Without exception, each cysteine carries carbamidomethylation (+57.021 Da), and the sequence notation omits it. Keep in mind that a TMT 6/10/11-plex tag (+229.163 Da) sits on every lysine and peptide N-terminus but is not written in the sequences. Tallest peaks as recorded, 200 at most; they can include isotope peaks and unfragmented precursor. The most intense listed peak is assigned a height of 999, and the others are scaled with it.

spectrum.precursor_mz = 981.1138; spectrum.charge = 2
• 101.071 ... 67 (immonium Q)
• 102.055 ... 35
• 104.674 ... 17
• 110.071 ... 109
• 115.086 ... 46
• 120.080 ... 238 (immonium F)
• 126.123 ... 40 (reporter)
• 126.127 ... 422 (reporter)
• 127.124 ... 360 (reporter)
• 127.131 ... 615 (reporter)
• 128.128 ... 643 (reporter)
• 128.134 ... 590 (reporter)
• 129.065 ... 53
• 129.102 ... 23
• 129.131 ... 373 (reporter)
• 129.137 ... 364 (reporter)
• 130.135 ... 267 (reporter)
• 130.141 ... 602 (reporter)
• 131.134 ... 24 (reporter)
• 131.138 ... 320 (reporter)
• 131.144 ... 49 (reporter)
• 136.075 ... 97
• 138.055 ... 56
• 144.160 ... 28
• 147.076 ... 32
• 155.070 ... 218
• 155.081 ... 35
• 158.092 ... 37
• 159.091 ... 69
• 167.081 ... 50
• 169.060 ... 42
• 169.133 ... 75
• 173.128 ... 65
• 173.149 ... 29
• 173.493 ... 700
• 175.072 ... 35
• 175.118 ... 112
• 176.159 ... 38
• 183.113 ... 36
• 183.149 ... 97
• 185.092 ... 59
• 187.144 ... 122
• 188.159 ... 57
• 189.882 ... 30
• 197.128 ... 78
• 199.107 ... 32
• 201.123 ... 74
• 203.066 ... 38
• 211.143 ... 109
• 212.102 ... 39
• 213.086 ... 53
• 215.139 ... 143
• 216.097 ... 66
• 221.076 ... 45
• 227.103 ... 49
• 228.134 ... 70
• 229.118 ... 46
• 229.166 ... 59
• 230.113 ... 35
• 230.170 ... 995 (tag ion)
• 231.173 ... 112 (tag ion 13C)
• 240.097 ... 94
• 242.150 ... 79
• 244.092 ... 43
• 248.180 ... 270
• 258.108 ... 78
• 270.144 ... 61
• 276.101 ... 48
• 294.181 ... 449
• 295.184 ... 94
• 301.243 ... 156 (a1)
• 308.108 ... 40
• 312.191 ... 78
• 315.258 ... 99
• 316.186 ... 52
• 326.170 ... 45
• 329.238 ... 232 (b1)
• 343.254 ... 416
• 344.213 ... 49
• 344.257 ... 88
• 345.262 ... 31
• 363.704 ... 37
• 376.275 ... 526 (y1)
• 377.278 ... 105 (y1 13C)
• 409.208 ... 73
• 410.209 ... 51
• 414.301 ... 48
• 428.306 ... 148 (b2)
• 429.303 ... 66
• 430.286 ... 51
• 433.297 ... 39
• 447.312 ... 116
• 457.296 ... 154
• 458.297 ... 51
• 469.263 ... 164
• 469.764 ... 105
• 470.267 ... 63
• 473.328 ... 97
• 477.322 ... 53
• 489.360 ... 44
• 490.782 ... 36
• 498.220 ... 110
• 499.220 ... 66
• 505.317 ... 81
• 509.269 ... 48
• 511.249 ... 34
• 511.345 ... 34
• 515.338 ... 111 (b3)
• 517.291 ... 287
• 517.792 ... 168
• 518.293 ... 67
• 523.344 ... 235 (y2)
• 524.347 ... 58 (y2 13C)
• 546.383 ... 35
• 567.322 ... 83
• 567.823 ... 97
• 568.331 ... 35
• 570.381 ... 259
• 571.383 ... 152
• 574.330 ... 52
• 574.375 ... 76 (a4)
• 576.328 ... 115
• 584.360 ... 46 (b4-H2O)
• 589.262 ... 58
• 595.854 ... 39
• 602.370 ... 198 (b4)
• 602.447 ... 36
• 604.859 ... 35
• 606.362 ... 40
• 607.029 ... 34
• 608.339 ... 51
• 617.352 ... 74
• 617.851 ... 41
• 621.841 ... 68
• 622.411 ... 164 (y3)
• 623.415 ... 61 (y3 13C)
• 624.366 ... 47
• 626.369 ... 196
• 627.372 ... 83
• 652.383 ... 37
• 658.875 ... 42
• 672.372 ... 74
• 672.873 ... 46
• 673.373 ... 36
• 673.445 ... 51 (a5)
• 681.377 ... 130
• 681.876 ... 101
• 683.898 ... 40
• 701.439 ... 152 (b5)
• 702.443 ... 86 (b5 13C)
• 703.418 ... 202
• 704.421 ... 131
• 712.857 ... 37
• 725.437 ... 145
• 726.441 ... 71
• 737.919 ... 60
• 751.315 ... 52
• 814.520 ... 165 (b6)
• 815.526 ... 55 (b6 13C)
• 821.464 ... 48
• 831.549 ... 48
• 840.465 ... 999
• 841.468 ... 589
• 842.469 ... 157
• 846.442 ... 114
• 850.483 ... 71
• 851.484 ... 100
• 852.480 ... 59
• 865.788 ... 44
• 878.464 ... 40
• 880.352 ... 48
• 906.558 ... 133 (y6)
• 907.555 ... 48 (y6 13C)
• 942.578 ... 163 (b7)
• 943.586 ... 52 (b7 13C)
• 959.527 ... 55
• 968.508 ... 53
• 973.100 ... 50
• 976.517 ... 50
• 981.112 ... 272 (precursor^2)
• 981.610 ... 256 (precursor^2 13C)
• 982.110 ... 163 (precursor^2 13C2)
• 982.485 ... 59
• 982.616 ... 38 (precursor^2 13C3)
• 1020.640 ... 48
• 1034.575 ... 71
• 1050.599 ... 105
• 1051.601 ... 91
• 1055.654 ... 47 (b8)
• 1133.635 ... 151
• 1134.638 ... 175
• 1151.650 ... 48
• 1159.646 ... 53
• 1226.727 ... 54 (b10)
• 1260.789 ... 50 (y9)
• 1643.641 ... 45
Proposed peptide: VVSSVLQLGNIVFK
Reliability: 99%
Mods: only the fixed ones; Formula: C86[13C]8H159N19[15N]2O23; Mass error: +0.2 ppm; Explained intensity: 42%; Bond coverage: 12 of 13

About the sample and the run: Sample source (organism): Sus scrofa domesticus. The sample: strain: Large White; material: myocardial tissue. Protease: trypsin. Fragmentation was carried out by HCD, with Orbitrap Fusion as the instrument.